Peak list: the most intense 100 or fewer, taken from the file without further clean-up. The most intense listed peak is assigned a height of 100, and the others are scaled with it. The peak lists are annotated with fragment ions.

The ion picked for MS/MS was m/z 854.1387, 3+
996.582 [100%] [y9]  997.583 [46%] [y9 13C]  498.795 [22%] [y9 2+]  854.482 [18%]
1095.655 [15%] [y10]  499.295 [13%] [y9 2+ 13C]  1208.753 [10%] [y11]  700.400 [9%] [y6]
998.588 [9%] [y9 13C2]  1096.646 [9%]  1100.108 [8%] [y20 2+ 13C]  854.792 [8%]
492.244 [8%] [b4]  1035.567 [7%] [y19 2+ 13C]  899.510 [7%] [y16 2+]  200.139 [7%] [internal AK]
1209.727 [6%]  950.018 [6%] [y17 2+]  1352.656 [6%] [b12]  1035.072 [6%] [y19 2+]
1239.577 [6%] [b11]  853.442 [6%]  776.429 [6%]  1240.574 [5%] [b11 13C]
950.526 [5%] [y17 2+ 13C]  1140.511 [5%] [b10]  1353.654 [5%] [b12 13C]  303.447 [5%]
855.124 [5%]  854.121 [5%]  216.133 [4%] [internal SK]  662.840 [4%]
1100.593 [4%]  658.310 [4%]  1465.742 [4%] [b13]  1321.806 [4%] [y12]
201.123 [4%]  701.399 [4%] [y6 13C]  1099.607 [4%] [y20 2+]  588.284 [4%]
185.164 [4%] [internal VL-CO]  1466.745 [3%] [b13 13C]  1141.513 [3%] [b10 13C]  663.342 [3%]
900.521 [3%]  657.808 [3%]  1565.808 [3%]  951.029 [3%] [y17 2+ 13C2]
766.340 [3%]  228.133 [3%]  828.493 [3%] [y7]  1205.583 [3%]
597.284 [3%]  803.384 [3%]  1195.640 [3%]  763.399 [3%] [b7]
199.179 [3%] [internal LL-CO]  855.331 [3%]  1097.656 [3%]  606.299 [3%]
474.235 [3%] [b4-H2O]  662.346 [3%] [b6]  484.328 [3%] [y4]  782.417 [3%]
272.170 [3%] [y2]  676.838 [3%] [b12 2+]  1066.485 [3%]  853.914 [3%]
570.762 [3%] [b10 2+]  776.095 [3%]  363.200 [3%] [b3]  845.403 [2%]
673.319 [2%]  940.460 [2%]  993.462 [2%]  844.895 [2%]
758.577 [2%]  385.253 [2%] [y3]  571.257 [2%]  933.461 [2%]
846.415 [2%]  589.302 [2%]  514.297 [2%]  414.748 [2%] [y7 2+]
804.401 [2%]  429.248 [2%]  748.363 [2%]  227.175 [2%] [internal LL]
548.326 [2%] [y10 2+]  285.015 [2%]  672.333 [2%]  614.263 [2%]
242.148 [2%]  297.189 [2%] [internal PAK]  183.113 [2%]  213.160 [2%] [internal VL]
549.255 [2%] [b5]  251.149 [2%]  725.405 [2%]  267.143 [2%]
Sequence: FSKEGLTFDDVLLVPAKSEVLPR
How sure: high
Also possible: none close
Modified residues: none
Theoretical neutral mass: 2559.3948 Da
Backbone bonds with an ion: 15 of 22
Order taken from the database: F1-K3, F8-D10, P15-A16, S18-E19, P22-R23

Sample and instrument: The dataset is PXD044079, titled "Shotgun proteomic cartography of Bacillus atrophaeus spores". This one is from Bacillus atrophaeus ATCC 9372. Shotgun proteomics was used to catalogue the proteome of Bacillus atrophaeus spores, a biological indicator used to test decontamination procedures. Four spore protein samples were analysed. The sample: strain: ATCC 9372; material: spores; extract: SDS-PAGE single band, trypsin digest. For digestion, trypsin was used. Recorded on Q Exactive HF.